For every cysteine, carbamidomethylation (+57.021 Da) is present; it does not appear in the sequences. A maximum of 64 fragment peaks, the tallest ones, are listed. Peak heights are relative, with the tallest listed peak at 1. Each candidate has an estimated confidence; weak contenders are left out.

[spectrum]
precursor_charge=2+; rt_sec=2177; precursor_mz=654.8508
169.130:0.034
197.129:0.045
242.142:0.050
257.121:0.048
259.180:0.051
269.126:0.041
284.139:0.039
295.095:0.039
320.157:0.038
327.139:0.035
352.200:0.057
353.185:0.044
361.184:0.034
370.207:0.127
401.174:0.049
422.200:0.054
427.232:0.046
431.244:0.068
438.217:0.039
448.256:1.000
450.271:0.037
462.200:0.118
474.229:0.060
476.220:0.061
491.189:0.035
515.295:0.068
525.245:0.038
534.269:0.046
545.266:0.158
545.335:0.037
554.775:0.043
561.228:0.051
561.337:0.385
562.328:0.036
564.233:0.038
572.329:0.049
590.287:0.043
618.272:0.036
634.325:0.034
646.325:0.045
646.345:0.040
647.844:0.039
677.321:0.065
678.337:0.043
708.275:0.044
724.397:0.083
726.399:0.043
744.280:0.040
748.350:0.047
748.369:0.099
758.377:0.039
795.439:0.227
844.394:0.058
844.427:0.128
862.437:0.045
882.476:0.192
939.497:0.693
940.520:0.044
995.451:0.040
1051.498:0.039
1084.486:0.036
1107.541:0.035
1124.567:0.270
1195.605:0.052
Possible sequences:
  LAGQGSAYLPFGK	99%
Modified residues: none
Elemental formula: C61H93N15O17
Mass error: -0.3 ppm
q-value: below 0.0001
Species: Caulobacter vibrioides
Order not shown by the fragments: P10-K13
What each peak is: {"y4+": 448.256, "y5+": 561.337, "y6+": 724.397, "y7+": 795.439, "y8+": 882.476, "y9+": 939.497, "y10++": 534.269, "y11+": 1124.567, "y12+": 1195.605, "b4+": 370.207, "b5+": 427.232, "b8+": 748.369, "y11-NH3+": 1107.541, "b4-H2O+": 352.200, "b4-NH3+": 353.185, "b9-NH3+": 844.427, "precursor-NH3++": 646.345, "int(AGQ)": 257.121}

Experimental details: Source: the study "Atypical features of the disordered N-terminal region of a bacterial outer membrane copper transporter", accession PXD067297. Sample from Caulobacter vibrioides NA1000. Recorded for this sample: strain: NA1000; medium: PYE. The sample was digested using trypsin. Which instrument? timsTOF Pro.